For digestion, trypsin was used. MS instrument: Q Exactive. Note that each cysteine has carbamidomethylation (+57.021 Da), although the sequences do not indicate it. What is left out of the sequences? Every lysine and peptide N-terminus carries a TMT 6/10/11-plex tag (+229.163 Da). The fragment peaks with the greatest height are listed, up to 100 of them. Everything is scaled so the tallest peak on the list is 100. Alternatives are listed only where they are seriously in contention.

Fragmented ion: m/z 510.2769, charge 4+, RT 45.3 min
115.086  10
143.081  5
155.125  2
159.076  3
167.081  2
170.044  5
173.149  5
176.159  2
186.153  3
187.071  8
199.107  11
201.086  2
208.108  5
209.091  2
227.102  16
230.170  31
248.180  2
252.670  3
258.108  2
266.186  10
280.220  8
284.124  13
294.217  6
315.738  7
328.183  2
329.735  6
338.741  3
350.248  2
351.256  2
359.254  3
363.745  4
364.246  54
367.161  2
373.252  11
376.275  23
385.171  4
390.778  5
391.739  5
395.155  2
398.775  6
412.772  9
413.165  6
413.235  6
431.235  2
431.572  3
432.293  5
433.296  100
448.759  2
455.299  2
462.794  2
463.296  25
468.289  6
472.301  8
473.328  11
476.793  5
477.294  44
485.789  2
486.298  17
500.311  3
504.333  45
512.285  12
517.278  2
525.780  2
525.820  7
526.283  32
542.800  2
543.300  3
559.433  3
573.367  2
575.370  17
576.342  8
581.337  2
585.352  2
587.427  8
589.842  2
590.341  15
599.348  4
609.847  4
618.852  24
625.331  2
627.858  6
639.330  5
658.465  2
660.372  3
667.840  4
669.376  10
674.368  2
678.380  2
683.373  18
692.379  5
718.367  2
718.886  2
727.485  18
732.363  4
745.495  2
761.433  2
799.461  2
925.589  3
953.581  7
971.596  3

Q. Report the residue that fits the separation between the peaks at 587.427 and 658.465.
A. Gap: 71.038 | Match: alanine (A) | Residue mass: 71.037

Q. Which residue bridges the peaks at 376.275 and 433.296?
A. With a residue mass of 57.021, glycine (G) matches the gap of 57.021.

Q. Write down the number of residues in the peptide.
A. Its length is 13 residues.

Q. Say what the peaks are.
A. [(376.275, "y1 +K"), (433.296, "y2 +G"), (504.333, "y3 +A"), (252.670, "y3(2+)"), (575.370, "y4 +A"), (761.433, "y6 +GE"), (587.427, "b1 +K"), (294.217, "b1(2+)"), (658.465, "b2 +A"), (329.735, "b2(2+)"), (413.235, "b3(2+) +S[Phospho]"), (526.283, "b5(2+) +PE"), (639.330, "b7(2+) +PE"), (667.840, "b8(2+) +G"), (732.363, "b9(2+) +E"), (727.485, "b3-H3PO4"), (364.246, "b3-H3PO4(2+)"), (412.772, "b4-H3PO4(2+)"), (953.581, "b5-H3PO4"), (477.294, "b5-H3PO4(2+)"), (517.278, "b5-H2O(2+)"), (525.820, "b6-H3PO4(2+)"), (590.341, "b7-H3PO4(2+)"), (618.852, "b8-H3PO4(2+)"), (683.373, "b9-H3PO4(2+)"), (718.886, "b10-H3PO4(2+)"), (559.433, "a1"), (115.086, "int(AA-CO)"), (143.081, "int(AA)"), (159.076, "int(EG-CO)"), (187.071, "int(EG)"), (199.107, "int(PE-CO)"), (201.086, "int(EA)"), (209.091, "int(PE-H2O)"), (227.102, "int(PE)"), (258.108, "int(GEA)"), (284.124, "int(PEG)"), (413.165, "int(EPEG)"), (230.170, "cleaved tag")]

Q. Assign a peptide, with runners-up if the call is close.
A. KAS[Phospho]PEPEGEAAGK
How sure: high

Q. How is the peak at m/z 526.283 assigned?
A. Ion b5(2+) is the peak at m/z 526.283: the first 5 residues (KASPE), charge 2+.

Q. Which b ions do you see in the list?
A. b1, b2, b3, b5, b7, b8 and b9.